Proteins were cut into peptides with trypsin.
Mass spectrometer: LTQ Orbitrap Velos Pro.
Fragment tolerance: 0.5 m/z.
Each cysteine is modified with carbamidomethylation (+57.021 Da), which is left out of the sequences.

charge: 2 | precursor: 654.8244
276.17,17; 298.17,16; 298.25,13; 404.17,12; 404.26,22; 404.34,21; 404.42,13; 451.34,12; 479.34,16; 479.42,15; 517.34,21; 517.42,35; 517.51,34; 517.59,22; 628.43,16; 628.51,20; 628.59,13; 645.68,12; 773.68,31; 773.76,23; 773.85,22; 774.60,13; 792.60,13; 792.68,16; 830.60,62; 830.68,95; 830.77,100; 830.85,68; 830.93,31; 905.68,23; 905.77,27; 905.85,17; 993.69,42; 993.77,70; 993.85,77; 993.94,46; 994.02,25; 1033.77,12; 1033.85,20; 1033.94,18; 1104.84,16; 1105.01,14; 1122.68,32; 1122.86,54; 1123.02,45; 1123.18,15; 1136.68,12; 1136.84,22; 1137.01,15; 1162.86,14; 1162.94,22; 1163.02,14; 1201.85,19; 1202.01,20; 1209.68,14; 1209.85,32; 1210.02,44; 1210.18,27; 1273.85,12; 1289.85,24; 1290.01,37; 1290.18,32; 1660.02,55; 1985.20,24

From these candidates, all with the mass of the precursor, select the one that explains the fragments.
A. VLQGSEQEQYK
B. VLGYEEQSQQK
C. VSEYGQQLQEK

Which one? C, VSEYGQQLQEK. The b and y ions that match come to 2 for A, 2 for B and 14 for C.

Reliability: very strong, 99%
Fragment matches:
298.25: b3-H2O
404.26: y3
479.34: b4
517.42: y4
628.51: y5-NH3
645.68: y5
773.68: y6
792.68: b7
830.77: y7
905.77: b8
993.85: y8
1033.85: b9
1104.84: y9-H2O
1122.86: y9
1162.94: b10
1210.02: y10